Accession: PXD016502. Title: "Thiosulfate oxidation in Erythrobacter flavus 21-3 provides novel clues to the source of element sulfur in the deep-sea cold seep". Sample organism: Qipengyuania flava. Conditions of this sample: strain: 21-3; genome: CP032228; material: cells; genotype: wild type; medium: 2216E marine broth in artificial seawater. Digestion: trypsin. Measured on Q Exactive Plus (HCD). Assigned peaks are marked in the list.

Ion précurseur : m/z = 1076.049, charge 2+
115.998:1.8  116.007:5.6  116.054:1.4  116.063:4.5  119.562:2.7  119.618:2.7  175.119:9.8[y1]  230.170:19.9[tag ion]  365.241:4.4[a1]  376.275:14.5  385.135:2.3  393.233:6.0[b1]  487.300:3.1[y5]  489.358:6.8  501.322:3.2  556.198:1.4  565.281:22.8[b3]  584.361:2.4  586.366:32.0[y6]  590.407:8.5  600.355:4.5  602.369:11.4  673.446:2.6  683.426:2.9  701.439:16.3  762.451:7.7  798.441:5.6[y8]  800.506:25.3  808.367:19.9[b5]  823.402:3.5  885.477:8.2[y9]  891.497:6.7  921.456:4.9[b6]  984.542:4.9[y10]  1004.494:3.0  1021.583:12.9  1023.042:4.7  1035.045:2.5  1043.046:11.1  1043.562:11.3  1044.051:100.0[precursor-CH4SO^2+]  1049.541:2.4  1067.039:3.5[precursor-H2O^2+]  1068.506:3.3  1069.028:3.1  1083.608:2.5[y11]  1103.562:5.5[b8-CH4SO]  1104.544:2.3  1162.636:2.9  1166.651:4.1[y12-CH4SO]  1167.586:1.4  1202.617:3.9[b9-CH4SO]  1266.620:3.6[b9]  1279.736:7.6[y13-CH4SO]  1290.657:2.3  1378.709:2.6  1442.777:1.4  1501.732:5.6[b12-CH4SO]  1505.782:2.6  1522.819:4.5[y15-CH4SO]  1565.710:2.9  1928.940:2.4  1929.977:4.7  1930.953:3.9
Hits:
1. (tmt)-YGDQDLM(ox)VVSPDVGGVVR, probability 99%
Chemical formula: C90[13C]4H152N23[15N]O31S; Share of listed intensity explained: 56%; Precursor neutral mass: 2150.083 Da; Stretches of unproven order: G2-D3, Q4-D5, P11-D12, G14-V17